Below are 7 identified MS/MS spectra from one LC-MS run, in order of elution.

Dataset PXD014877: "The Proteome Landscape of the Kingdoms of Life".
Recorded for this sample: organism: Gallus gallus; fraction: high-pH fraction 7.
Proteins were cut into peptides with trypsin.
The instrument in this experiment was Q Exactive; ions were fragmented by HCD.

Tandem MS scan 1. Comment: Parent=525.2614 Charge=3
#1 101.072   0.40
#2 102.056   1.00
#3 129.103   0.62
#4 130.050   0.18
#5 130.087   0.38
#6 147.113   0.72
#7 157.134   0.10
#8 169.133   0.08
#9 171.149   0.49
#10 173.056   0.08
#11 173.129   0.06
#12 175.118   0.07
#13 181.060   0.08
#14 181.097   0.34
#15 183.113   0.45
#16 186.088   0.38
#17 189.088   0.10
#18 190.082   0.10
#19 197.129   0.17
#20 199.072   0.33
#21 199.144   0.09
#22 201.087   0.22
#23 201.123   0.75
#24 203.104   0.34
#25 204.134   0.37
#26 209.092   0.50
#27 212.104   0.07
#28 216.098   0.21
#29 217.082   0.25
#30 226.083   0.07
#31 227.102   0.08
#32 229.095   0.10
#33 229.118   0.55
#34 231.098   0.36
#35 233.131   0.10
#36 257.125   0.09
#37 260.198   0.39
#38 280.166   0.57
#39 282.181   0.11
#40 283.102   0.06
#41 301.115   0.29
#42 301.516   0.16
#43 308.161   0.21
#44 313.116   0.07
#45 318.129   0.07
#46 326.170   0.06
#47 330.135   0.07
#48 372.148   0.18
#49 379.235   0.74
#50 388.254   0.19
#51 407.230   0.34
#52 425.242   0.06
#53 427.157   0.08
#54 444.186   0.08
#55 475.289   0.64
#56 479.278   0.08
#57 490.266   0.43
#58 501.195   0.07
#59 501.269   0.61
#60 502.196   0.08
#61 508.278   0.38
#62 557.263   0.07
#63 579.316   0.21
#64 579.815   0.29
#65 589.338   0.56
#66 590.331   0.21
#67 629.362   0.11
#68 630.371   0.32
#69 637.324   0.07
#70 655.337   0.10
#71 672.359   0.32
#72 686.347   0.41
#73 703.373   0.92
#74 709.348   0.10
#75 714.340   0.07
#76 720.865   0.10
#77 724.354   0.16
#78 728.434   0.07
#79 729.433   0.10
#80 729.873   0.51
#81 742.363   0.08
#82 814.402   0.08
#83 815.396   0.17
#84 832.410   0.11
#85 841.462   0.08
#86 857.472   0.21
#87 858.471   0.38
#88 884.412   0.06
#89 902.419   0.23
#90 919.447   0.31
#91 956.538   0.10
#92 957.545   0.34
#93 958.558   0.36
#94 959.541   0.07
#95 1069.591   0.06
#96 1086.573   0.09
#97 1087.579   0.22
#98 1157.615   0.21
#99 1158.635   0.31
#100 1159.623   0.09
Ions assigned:
* 101.072 = immonium Q
* 102.056 = a1
* 129.103 = y1-H2O
* 130.087 = y1-NH3
* 147.113 = y1
* 209.092 = b2-H2O
* 227.102 = b2
* 260.198 = y2
* 308.161 = b3-H2O
* 318.129 = internal-TES
* 326.170 = b3
* 388.254 = y3
* 407.230 = b4-H2O
* 425.242 = b4
* 444.186 = internal-NNSQ
* 475.289 = y4
* 508.278 = b5-H2O
* 589.338 = y5
* 637.324 = b6-H2O
* 655.337 = b6
* 686.347 = y6-NH3
* 703.373 = y6
* 724.354 = b7-H2O
* 742.363 = b7
* 814.402 = y7-H2O
* 815.396 = y7-NH3
* 832.410 = y7
* 902.419 = y8-NH3
* 919.447 = y8
Call: EPVVTESENNSQIK
Chance of being right: 0.99
Calculated monoisotopic mass: 1572.7631 Da
Precursor mass error: -0.5 ppm
Matched intensity: 38%
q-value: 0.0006
Precursor neutral mass: 1572.762 Da
Probably co-isolated: IDGQAEVEVKPAEGK [z=3] - y2 204.134, b2 229.118, y5 501.269, y6 629.362, y7 728.434, y8 857.472, y9 956.538

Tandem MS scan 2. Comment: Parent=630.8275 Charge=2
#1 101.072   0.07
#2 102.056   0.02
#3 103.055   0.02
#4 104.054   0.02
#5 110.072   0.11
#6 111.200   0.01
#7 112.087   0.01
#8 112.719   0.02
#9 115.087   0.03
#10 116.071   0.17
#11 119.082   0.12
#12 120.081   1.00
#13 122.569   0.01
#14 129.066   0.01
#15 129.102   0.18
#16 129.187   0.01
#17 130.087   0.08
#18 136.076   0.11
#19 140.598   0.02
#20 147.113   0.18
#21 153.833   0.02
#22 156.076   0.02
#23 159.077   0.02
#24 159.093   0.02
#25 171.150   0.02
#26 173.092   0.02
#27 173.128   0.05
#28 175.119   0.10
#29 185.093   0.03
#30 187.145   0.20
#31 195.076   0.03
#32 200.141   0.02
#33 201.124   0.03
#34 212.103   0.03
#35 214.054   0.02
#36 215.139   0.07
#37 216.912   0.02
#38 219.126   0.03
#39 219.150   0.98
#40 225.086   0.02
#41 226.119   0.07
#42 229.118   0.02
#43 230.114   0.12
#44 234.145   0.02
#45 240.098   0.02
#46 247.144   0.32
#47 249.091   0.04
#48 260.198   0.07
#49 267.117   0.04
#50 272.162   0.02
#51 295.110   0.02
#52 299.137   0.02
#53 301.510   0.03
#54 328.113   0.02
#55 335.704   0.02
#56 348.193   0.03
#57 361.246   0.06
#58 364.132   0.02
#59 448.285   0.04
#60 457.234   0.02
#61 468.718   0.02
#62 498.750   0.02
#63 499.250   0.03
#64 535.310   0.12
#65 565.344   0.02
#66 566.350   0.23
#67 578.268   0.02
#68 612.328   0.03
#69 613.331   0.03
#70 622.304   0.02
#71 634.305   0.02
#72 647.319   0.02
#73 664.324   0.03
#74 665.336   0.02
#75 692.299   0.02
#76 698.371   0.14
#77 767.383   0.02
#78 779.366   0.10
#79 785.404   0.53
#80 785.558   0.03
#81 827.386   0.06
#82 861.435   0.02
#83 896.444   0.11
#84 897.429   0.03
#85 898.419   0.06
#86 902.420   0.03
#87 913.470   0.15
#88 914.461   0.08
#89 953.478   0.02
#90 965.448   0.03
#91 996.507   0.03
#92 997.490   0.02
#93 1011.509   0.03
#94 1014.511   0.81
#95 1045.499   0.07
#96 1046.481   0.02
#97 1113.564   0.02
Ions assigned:
* 101.072 = immonium Q
* 120.081 = immonium F
* 129.102 = y1-H2O
* 130.087 = y1-NH3
* 136.076 = immonium Y
* 147.113 = y1
* 173.128 = internal-VT-CO
* 187.145 = internal-TL-CO
* 201.124 = internal-VT
* 212.103 = internal-TQ-H2O
* 215.139 = internal-TL
* 219.150 = a2
* 230.114 = internal-TQ
* 247.144 = b2
* 260.198 = y2
* 348.193 = b3
* 361.246 = y3
* 448.285 = y4
* 457.234 = y8(2+)
* 498.750 = y9-H2O(2+)
* 499.250 = y9-NH3(2+)
* 535.310 = y5
* 622.304 = p-NH3(2+)
* 698.371 = y6
* 767.383 = y7-H2O
* 785.404 = y7
* 896.444 = y8-NH3
* 913.470 = y8
* 996.507 = y9-H2O
* 997.490 = y9-NH3
* 1014.511 = y9
* 1113.564 = y10
Call: FVTQSYSSTLK
Chance of being right: 0.99
Calculated monoisotopic mass: 1259.6398 Da
Precursor mass error: +0.5 ppm
Matched intensity: 71%
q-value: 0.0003
Precursor neutral mass: 1259.640 Da

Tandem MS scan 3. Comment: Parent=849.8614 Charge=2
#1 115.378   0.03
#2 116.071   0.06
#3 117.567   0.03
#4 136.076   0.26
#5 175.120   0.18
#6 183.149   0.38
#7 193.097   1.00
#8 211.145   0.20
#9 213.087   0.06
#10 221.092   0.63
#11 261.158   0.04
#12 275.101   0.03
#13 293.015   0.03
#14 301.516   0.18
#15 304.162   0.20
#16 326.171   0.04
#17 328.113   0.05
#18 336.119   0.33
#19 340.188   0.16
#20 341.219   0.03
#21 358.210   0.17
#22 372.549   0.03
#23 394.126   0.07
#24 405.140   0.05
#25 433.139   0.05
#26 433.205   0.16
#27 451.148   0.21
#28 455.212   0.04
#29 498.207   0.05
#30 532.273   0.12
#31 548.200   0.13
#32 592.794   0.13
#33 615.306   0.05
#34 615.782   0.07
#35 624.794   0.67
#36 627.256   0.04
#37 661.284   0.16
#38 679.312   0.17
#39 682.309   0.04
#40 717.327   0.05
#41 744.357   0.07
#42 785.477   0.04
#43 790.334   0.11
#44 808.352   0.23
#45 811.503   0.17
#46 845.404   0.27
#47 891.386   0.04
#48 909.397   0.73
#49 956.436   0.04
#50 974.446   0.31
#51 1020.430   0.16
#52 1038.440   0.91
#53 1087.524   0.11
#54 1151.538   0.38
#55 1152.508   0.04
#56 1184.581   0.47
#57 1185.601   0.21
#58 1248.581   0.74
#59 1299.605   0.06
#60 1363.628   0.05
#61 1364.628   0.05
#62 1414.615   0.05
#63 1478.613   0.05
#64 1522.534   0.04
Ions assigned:
* 136.076 = immonium Y
* 175.120 = y1
* 183.149 = internal-PI-CO
* 193.097 = a2
* 211.145 = internal-PI
* 213.087 = internal-DP
* 221.092 = b2
* 304.162 = y2
* 326.171 = internal-DPI
* 328.113 = internal-DDP
* 336.119 = b3
* 340.188 = internal-PIE
* 394.126 = internal-YDD
* 433.139 = b4-H2O
* 433.205 = y3
* 451.148 = b4
* 455.212 = internal-DPIE
* 532.273 = y4
* 548.200 = b5
* 592.794 = y10-CH4SO(2+)
* 615.782 = y10-H2O(2+)
* 624.794 = y10(2+)
* 661.284 = b6
* 679.312 = y5
* 682.309 = y11(2+)
* 744.357 = y6-CH4SO
* 790.334 = b7
* 808.352 = y6
* 845.404 = y7-CH4SO
* 909.397 = y7
* 974.446 = y8-CH4SO
* 1020.430 = b9
* 1038.440 = y8
* 1087.524 = y9-CH4SO
* 1151.538 = y9
* 1184.581 = y10-CH4SO
* 1248.581 = y10
* 1299.605 = y11-CH4SO
Call: GYDDPIETEM(+15.99)VEER
Chance of being right: 0.99
Calculated monoisotopic mass: 1697.7090 Da
Precursor mass error: -0.5 ppm
Matched intensity: 86%
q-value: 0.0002
Precursor neutral mass: 1697.708 Da

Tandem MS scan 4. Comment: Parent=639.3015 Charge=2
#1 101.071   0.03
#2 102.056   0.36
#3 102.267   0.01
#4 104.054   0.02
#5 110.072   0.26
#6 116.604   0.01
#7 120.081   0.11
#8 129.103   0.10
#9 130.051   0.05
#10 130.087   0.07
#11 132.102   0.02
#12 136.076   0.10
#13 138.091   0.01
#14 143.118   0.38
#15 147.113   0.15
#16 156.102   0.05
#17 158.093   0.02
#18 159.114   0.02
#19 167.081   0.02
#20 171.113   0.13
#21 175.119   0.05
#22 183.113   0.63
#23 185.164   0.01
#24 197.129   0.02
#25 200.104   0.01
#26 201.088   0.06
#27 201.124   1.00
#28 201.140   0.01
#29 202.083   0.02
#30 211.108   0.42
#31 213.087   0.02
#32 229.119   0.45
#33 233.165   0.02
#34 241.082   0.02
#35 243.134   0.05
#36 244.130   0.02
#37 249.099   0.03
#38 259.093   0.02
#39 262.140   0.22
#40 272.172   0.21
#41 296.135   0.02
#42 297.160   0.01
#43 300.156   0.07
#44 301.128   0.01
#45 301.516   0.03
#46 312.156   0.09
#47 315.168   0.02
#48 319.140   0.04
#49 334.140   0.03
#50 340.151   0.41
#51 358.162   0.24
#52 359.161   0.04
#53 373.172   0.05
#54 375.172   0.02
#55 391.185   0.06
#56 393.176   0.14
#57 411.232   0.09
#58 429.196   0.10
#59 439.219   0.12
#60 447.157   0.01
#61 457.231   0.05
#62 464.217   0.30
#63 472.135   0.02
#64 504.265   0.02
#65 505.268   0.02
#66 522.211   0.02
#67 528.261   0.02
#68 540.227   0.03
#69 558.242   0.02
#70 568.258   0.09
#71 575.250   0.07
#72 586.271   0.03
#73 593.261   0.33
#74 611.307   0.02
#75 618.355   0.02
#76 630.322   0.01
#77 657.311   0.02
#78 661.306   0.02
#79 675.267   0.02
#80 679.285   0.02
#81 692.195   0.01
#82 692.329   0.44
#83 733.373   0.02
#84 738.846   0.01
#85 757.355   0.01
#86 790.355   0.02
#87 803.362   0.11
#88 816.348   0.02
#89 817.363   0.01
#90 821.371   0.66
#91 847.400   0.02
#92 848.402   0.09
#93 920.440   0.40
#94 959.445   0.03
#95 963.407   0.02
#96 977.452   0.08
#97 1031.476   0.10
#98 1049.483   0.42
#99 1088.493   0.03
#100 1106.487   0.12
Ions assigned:
* 102.056 = a1
* 104.054 = immonium M
* 129.103 = y1-H2O
* 130.087 = y1-NH3
* 147.113 = y1
* 201.088 = internal-EA
* 201.124 = a2
* 211.108 = b2-H2O
* 229.119 = b2
* 244.130 = y2-H2O
* 262.140 = y2
* 340.151 = b3-H2O
* 358.162 = b3
* 375.172 = y3-H2O
* 439.219 = b4-H2O
* 447.157 = internal-EAMD
* 457.231 = b4
* 464.217 = y4
* 568.258 = b5-H2O
* 575.250 = y5-H2O
* 586.271 = b5
* 593.261 = y5
* 692.329 = y6
* 803.362 = y7-H2O
* 821.371 = y7
* 920.440 = y8
* 1031.476 = y9-H2O
* 1049.483 = y9
Call: EVEVEVEAMDK
Chance of being right: 0.99
Calculated monoisotopic mass: 1276.5857 Da
Precursor mass error: +2.2 ppm
Matched intensity: 63%
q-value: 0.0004
Precursor neutral mass: 1276.588 Da
Probably co-isolated: GIEEDDLIEDK [z=2] - b2 171.113, b3 300.156, y3 391.185, b4 429.196, y4 504.265, y7 847.400

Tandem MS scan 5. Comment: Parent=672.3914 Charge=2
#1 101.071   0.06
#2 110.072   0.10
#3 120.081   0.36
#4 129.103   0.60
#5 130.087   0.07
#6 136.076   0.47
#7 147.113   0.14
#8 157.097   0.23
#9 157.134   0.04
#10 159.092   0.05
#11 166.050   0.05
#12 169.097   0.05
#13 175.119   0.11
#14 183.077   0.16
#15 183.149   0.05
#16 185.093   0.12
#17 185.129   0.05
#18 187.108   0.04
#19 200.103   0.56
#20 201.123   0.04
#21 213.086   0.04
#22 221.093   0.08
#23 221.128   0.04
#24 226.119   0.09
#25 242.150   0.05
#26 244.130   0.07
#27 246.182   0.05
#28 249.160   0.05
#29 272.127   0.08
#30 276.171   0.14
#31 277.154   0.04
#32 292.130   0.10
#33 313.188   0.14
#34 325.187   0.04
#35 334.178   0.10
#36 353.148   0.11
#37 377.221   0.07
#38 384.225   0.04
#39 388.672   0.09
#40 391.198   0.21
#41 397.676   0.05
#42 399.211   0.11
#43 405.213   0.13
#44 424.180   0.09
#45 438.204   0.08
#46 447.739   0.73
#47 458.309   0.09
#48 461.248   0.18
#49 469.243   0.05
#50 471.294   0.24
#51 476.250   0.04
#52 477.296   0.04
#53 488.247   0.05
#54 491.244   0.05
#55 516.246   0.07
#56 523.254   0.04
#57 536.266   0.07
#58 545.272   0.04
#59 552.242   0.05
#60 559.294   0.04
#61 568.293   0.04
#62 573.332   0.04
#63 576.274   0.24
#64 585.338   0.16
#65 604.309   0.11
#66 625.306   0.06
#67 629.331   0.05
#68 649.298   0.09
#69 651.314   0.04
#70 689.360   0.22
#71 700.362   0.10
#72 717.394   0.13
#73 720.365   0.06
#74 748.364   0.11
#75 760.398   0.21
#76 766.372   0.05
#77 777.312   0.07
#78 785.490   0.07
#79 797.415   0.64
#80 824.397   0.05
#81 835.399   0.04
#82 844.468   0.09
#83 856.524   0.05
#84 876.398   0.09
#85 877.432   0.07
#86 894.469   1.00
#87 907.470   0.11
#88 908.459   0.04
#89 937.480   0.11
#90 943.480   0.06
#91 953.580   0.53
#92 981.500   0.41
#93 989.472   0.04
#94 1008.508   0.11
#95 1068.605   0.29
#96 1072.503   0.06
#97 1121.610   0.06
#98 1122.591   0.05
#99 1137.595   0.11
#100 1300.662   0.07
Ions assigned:
* 120.081 = immonium F
* 175.119 = y1
* 276.171 = b2
* 377.221 = b7-H2O(2+)
* 391.198 = b3
* 458.309 = y4
* 477.296 = y9(2+)
* 488.247 = b4
* 559.294 = b5
* 573.332 = y5
* 585.338 = b11(2+)
* 785.490 = y7
* 856.524 = y8
* 953.580 = y9
* 1068.605 = y10
Call: FKDPALVDALVR
Chance of being right: 0.90
Calculated monoisotopic mass: 1342.7609 Da
Precursor mass error: +5.5 ppm
Matched intensity: 17%
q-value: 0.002
Precursor neutral mass: 1342.768 Da
Probably co-isolated: AQIAGYLYGVSPPDNPQVK [z=3] - y1 147.113, b2 200.103, y2 246.182, b3 313.188, b4 384.225, y4 471.294, b6 604.309, y6 700.362, b7 717.394, y7 797.415, y8 894.469, b9 937.480, y9 981.500, y11 1137.595, y12 1300.662

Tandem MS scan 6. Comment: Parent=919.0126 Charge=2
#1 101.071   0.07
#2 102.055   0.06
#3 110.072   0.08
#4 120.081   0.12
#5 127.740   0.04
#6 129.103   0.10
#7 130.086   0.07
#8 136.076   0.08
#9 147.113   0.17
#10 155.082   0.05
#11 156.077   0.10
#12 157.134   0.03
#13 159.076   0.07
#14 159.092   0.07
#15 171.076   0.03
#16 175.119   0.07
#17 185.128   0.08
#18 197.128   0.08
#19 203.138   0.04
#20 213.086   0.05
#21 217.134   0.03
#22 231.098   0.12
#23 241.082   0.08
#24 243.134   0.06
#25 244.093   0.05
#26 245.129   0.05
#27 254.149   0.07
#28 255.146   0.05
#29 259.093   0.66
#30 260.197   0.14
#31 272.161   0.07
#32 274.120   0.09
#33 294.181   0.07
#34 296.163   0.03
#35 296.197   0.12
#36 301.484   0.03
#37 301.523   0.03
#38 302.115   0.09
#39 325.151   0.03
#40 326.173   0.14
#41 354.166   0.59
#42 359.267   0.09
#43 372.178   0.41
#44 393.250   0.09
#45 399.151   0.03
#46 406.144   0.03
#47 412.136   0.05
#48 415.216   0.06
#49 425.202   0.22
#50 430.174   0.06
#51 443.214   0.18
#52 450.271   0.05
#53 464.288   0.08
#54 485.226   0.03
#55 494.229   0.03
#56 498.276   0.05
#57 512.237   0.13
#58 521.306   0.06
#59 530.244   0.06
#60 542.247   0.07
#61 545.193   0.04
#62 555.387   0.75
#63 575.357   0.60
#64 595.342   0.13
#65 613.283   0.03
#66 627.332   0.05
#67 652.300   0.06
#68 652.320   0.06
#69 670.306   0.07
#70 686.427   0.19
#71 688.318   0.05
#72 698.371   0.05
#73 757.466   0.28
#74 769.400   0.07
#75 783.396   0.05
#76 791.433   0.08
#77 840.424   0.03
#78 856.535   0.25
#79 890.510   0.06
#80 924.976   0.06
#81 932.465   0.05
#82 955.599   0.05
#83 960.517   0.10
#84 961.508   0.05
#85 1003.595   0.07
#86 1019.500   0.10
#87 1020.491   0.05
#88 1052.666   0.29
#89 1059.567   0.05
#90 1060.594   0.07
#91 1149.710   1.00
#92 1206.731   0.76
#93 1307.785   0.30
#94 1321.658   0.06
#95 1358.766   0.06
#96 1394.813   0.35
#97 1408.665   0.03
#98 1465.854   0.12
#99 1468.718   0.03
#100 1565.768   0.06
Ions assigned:
* 102.055 = a1
* 129.103 = y1-H2O
* 130.086 = y1-NH3
* 147.113 = y1
* 155.082 = internal-GP
* 157.134 = internal-LA-CO
* 159.076 = internal-AS
* 185.128 = internal-LA
* 197.128 = internal-PV
* 231.098 = a2
* 241.082 = b2-H2O
* 243.134 = internal-EL
* 254.149 = internal-LAS-H2O
* 259.093 = b2
* 260.197 = y2
* 272.161 = internal-LAS
* 294.181 = internal-PPV
* 296.197 = internal-PVV
* 354.166 = b3-H2O
* 359.267 = y3
* 372.178 = b3
* 393.250 = internal-PPVV
* 425.202 = b4-H2O
* 443.214 = b4
* 464.288 = internal-PPVVA
* 498.276 = internal-PVVAM
* 512.237 = b5-H2O
* 530.244 = b5
* 555.387 = y5
* 575.357 = y11(2+)
* 613.283 = b6-H2O
* 670.306 = b7-H2O
* 686.427 = y6
* 688.318 = b7
* 757.466 = y7
* 856.535 = y8
* 955.599 = y9
* 1052.666 = y10
* 1149.710 = y11
* 1206.731 = y12
* 1307.785 = y13
* 1394.813 = y14
* 1465.854 = y15
Call: EELASTGPPVVAMPVVIK
Chance of being right: 0.99
Calculated monoisotopic mass: 1836.0067 Da
Precursor mass error: +2.2 ppm
Matched intensity: 73%
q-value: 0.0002
Precursor neutral mass: 1836.011 Da

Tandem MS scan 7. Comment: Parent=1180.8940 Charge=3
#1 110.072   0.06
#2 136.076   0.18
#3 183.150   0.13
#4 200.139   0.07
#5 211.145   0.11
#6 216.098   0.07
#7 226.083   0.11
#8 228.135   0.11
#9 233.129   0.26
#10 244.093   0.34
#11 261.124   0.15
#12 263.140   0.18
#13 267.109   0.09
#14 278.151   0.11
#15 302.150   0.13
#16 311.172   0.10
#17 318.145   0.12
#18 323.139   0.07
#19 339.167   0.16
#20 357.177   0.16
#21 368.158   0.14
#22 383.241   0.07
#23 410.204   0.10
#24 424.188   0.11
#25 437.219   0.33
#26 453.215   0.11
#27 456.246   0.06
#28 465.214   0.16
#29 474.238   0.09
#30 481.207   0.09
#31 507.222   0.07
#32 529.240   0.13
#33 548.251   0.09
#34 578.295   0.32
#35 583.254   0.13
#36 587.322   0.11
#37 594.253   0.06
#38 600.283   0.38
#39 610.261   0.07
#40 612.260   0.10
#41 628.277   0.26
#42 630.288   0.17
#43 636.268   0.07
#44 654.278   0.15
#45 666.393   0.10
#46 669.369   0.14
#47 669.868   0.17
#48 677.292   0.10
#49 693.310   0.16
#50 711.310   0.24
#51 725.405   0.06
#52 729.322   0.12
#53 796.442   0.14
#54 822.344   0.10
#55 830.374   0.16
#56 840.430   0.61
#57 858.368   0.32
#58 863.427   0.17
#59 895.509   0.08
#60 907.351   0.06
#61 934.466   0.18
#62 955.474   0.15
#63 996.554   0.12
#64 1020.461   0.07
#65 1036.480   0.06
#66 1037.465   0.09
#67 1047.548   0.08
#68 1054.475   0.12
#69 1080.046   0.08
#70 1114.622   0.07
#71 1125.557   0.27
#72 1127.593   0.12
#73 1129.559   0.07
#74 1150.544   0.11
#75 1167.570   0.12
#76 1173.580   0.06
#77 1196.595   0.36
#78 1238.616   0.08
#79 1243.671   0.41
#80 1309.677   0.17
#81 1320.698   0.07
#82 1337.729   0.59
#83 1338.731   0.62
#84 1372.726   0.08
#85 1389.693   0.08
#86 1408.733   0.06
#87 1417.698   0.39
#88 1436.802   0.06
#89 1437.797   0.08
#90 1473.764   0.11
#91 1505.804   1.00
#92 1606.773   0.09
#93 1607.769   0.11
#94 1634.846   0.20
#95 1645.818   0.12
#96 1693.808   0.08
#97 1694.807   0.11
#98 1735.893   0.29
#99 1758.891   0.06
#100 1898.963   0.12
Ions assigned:
* 110.072 = immonium H
* 136.076 = immonium Y
* 216.098 = a2
* 226.083 = b2-H2O
* 244.093 = b2
* 339.167 = b3-H2O
* 357.177 = b3
* 383.241 = y3
* 410.204 = b4-H2O
* 612.260 = b6-H2O
* 669.369 = y12(2+)
* 669.868 = y12(2+) 13C
* 725.405 = y6
* 796.442 = y7
* 895.509 = y8
* 907.351 = b8-NH3
* 996.554 = y9
* 1037.465 = b9
* 1127.593 = y10
* 1150.544 = b10
* 1320.698 = y12-NH3
* 1337.729 = y12
* 1338.731 = y12 13C
* 1436.802 = y13
* 1437.797 = y13 13C
Call: ENLASDMYLISQMDSDQYVPIMTVANLDHVK
Chance of being right: 0.90
Calculated monoisotopic mass: 3539.6622 Da
Precursor mass error: -0.6 ppm
Matched intensity: 24%
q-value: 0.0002
Precursor neutral mass: 3539.660 Da